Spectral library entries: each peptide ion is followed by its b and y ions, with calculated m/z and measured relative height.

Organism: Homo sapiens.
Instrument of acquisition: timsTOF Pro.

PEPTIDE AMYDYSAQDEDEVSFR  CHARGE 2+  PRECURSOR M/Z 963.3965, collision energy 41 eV
366.1482, int 95 <b3+>
409.2194, int 100 <y3+>
481.1751, int 77 <b4+>
637.3304, int 35 <y5+>
644.2385, int 29 <b5+>
752.3574, int 35 <y6+>
802.3076, int 40 <b7+>
930.3662, int 40 <b8+>
996.4269, int 25 <y8+>
1195.5226, int 67 <y10+>
1282.5546, int 47 <y11+>
1445.6179, int 85 <y12+>
1560.6449, int 59 <y13+>

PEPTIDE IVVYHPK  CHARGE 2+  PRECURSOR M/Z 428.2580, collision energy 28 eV
244.1656, int 100 <y2+>
381.2245, int 87 <y3+>
544.2878, int 48 <y4+>
643.3562, int 97 <y5+>
742.4246, int 63 <y6+>

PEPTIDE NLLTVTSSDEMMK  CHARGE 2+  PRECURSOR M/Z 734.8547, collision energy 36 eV
228.1343, int 75 <b2+>
341.2183, int 100 <b3+>
442.2660, int 47 <b4+>
538.2364, int 26 <y4+>
740.2953, int 76 <y6+>
827.3274, int 36 <y7+>
928.3751, int 65 <y8+>
1027.4435, int 24 <y9+>
1128.4911, int 95 <y10+>
1241.5752, int 27 <y11+>

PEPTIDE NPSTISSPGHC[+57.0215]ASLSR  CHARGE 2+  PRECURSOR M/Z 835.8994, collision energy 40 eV
400.1827, int 59 <b4+>
513.2667, int 100 <b5+>
533.3042, int 39 <y5+>
600.2988, int 59 <b6+>
687.3308, int 16 <b7+>
693.3348, int 34 <y6+>
841.4050, int 32 <b9+>
978.4639, int 35 <b10+>
984.4680, int 43 <y9+>
1071.5000, int 25 <y10+>
1158.5320, int 31 <y11+>
1271.6161, int 54 <y12+>
1372.6638, int 34 <y13+>

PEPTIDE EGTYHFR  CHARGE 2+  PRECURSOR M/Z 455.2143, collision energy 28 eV
322.1874, int 63 <y2+>
459.2463, int 100 <y3+>
622.3096, int 62 <y4+>
723.3573, int 46 <y5+>
735.3097, int 67 <b6+>
780.3787, int 57 <y6+>

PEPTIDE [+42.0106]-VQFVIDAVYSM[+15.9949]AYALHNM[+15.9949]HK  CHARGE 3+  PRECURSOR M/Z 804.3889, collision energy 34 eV
398.2001, int 73 <y6++>
516.2817, int 38 <b4+>
629.3657, int 83 <b5+>
744.3926, int 100 <b6+>
834.3871, int 78 <y14++>
891.9005, int 79 <y15++>
948.4426, int 67 <y16++>
1029.4934, int 41 <y8+>

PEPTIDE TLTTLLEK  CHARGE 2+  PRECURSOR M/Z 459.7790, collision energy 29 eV
276.1554, int 70 <y2+>
389.2395, int 68 <y3+>
417.2344, int 43 <b4+>
502.3235, int 80 <y4+>
603.3712, int 45 <y5+>
704.4189, int 100 <y6+>
817.5029, int 16 <y7+>

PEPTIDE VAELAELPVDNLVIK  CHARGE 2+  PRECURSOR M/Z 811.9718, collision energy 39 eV
300.1554, int 64 <b3+>
413.2395, int 83 <b4+>
613.3192, int 67 <b6+>
701.4192, int 66 <y6+>
800.4876, int 47 <y7+>
897.5404, int 17 <y8+>
1010.6245, int 100 <y9+>
1139.6670, int 20 <y10+>
1210.7042, int 26 <y11+>

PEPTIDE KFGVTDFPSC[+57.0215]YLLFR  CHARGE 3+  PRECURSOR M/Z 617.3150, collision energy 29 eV
432.2605, int 42 <b4+>
435.2714, int 100 <y3+>
528.2708, int 98 <y8++>
533.3082, int 55 <b5+>
548.3555, int 75 <y4+>
648.3351, int 27 <b6+>
711.4188, int 76 <y5+>
759.3765, int 38 <y12++>
795.4036, int 73 <b7+>
871.4495, int 85 <y6+>
958.4815, int 82 <y7+>
979.4883, int 50 <b9+>
1055.5343, int 39 <y8+>
1139.5190, int 6 <b10+>

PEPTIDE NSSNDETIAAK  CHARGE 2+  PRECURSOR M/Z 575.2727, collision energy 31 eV
503.3188, int 83 <y5+>
632.3614, int 100 <y6+>
747.3883, int 82 <y7+>
861.4312, int 68 <y8+>
948.4633, int 59 <y9+>

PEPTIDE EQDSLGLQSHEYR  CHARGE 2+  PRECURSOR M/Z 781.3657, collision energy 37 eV
258.1085, int 100 <b2+>
338.1823, int 54 <y2+>
373.1354, int 99 <b3+>
467.2249, int 76 <y3+>
573.2515, int 41 <b5+>
604.2838, int 72 <y4+>
819.3744, int 55 <y6+>
932.4584, int 93 <y7+>
989.4799, int 31 <y8+>
1189.5961, int 62 <y10+>
1304.6229, int 67 <y11+>

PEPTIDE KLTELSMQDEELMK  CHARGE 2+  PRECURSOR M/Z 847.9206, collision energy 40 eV
472.2766, int 37 <b4+>
520.2800, int 34 <y4+>
585.3607, int 38 <b5+>
649.3225, int 100 <y5+>
892.4081, int 43 <y7+>
1046.5187, int 31 <b9+>
1110.4806, int 32 <y9+>
1175.5613, int 13 <b10+>
1304.6039, int 15 <b11+>
1548.7284, int 28 <b13+>
1566.7390, int 29 <y13+>

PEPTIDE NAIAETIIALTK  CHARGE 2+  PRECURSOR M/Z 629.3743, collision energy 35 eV
299.1714, int 61 <b3+>
361.2445, int 24 <y3+>
370.2085, int 54 <b4+>
432.2816, int 59 <y4+>
499.2511, int 49 <b5+>
545.3657, int 54 <y5+>
658.4498, int 56 <y6+>
759.4975, int 64 <y7+>
826.4669, int 44 <b8+>
888.5400, int 100 <y8+>
959.5771, int 60 <y9+>
1072.6613, int 16 <y10+>

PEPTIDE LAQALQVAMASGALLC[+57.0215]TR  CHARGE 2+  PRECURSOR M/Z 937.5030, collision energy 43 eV
384.2242, int 100 <b4+>
497.3082, int 63 <b5+>
625.3668, int 84 <b6+>
662.3654, int 79 <y5+>
724.4352, int 39 <b7+>
733.4025, int 66 <y6+>
790.4240, int 62 <y7+>
795.4723, int 60 <b8+>
877.4560, int 22 <y8+>
948.4931, int 69 <y9+>
1079.5336, int 56 <y10+>
1150.5707, int 78 <y11+>
1249.6392, int 45 <y12+>
1377.6978, int 41 <y13+>